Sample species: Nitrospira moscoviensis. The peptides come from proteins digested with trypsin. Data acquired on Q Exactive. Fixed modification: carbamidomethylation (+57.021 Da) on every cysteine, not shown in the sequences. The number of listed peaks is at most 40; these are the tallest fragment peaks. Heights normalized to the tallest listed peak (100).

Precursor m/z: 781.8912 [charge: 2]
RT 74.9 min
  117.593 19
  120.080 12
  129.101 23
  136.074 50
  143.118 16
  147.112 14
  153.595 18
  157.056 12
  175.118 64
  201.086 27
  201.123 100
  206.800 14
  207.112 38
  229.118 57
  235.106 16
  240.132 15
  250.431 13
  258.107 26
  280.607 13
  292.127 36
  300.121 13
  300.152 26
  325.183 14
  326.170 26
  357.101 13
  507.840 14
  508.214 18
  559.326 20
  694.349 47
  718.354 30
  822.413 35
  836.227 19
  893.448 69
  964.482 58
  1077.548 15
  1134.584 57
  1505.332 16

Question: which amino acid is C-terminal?
R = arginine.

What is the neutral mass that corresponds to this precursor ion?
1561.768 Da, where the mass equals 2 times (m/z − 1.00728).

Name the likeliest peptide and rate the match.
1. DIAEGLAAQGFTVDR	0.99

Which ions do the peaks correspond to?
y(1) at 175.118; y(6) at 694.349; y(7) at 822.413; y(8) at 893.448; y(9) at 964.482; y(10) at 1077.548; y(11) at 1134.584; b(2) at 229.118; b(3) at 300.152; a(2) at 201.123; internal AE at 201.086; internal AEG at 258.107; immonium F at 120.080

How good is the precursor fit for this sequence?
The m/z should be 781.8941 in theory, so the error is -3.7 ppm.